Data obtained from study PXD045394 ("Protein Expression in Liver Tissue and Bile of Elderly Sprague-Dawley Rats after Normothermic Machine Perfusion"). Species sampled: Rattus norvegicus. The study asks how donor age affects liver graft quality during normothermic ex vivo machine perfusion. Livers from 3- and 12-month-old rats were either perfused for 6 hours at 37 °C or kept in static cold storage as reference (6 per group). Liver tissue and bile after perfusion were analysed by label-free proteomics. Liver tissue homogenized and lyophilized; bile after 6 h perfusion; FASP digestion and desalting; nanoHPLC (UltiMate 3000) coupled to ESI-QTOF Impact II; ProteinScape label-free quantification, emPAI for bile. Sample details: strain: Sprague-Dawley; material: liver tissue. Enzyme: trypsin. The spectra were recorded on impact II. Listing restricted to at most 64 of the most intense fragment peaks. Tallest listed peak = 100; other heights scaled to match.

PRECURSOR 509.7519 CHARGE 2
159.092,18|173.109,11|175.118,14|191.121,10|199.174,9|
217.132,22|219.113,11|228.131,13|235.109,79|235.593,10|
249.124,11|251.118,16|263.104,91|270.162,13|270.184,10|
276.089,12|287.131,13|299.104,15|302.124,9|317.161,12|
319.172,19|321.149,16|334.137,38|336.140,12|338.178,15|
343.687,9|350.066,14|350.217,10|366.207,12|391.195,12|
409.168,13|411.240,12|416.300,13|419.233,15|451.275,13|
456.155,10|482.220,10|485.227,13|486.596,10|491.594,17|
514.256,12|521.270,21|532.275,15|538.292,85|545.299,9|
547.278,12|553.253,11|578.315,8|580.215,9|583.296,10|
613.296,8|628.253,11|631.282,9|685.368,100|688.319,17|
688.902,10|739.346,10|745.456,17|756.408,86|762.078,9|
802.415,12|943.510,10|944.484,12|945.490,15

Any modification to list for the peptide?
Nope.

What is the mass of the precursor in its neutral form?
That works out to 1017.489 Da: (m/z − 1.00728) × 2.

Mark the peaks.
175.118 (y1 +R); 338.178 (y2 +Y); 451.275 (y3 +L); 538.292 (y4 +S); 685.368 (y5 +F); 756.408 (y6 +A); 263.104 (b2 +DF); 334.137 (b3 +A); 521.270 (y4-NH3); 235.109 (a2); 219.113 (int(FA))

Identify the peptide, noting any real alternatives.
DFAFSLYR, 99%

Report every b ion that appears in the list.
b2 and b3.

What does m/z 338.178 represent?
The ion y2 gives the peak at m/z 338.178; it corresponds to the last 2 residues (YR), charge 1+.

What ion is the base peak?
The peak at m/z 685.368 belongs to y5, i.e. the last 5 residues (FSLYR), charge 1+.

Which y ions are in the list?
y1, y2, y3, y4, y5 and y6.